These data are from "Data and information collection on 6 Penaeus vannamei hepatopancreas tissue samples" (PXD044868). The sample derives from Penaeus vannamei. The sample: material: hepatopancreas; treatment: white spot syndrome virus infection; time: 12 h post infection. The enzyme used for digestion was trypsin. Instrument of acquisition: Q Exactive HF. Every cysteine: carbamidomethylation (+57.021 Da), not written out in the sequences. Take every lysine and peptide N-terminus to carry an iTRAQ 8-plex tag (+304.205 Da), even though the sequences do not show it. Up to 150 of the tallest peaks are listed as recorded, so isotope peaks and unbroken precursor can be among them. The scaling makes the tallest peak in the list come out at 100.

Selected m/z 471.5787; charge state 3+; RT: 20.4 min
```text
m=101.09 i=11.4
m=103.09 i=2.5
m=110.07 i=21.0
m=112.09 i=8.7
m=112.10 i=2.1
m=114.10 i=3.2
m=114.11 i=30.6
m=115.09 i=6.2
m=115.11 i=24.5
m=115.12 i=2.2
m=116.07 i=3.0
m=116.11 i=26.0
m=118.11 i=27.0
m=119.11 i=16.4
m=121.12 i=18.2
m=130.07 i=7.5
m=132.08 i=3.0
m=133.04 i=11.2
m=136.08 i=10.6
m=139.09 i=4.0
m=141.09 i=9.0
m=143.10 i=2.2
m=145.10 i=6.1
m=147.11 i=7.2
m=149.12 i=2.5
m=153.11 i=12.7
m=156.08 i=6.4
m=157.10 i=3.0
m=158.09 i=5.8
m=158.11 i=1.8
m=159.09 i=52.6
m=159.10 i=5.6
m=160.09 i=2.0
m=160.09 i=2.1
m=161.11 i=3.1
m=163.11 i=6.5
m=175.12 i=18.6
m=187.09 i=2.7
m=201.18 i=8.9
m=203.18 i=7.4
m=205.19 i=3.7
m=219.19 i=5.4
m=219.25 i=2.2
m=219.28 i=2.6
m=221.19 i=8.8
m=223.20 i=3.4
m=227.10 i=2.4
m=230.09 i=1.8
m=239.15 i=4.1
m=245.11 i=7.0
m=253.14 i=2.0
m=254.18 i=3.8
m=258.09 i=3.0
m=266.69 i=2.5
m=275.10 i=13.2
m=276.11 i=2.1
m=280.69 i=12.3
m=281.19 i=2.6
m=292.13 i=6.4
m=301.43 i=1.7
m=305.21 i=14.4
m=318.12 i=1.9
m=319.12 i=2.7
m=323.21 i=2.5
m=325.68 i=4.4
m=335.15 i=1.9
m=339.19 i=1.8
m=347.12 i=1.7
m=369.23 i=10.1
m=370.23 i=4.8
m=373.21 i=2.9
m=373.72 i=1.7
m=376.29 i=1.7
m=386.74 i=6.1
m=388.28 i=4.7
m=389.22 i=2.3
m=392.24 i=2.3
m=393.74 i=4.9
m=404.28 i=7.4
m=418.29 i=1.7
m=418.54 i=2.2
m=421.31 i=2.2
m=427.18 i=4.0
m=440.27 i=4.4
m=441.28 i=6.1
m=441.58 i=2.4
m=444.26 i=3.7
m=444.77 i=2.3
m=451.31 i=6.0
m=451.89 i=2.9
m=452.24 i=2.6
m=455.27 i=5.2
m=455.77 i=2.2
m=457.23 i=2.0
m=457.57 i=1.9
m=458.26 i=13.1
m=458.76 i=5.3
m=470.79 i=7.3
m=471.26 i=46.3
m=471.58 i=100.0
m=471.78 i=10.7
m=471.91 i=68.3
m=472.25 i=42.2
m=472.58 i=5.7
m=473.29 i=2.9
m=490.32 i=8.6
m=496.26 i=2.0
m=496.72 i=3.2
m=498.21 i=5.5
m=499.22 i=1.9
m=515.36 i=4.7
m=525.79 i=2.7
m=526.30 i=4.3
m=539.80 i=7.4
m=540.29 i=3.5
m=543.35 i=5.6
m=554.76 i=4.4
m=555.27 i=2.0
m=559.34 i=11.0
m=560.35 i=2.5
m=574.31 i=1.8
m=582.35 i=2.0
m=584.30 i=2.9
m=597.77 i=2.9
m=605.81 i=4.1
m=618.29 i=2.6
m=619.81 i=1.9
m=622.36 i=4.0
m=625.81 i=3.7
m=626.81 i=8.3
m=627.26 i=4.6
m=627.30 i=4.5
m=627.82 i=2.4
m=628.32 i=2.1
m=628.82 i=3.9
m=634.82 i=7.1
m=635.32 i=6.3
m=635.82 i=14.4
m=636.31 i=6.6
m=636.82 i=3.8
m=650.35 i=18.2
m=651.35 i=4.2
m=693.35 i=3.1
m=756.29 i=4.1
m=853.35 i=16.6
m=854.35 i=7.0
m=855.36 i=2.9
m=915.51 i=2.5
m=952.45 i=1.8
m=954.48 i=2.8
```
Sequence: VRPEEYCR
ID confidence: almost certain, 99%
Runners-up: -
Elemental formula: C53[13C]7H97N18[15N]O18S | Precursor mass error: -3.0 ppm | Backbone bonds with an ion: 7 of 7 | Taxon: Penaeus vannamei | Neutral mass: 1411.714 Da | Residues the ladder does not order: none
Explained peaks: 471.58 parent 3+; 471.91 parent 3+ iso1; 472.25 parent 3+ iso2; 114.11 reporter ion; 118.11 reporter ion; 116.11 reporter ion; 115.11 reporter ion; 175.12 y1; 121.12 reporter ion; 853.35 y6; 119.11 reporter ion; 458.26 b5 2+; 280.69 b2 2+; 133.04 imm(C(cam)); 136.08 imm(Y); 112.09 imm(R-NH3); 404.28 b1; 539.80 b6 2+; 854.35 y6 iso1; 158.09 y1-NH3; 543.35 b2-NH3; 498.21 y3; 458.76 b5 2+ iso1; 393.74 b4 2+; 627.26 y4; 756.29 y5; 427.18 y6 2+; 540.29 b6 2+ iso1; 496.72 y7-NH3 2+; 855.36 y6 iso2; 281.19 b2 2+ iso1; 915.51 b5; 115.12 reporter ion; 619.81 b7 2+; 499.22 y3 iso1; 318.12 y2-NH3; 335.15 y2; 376.29 a1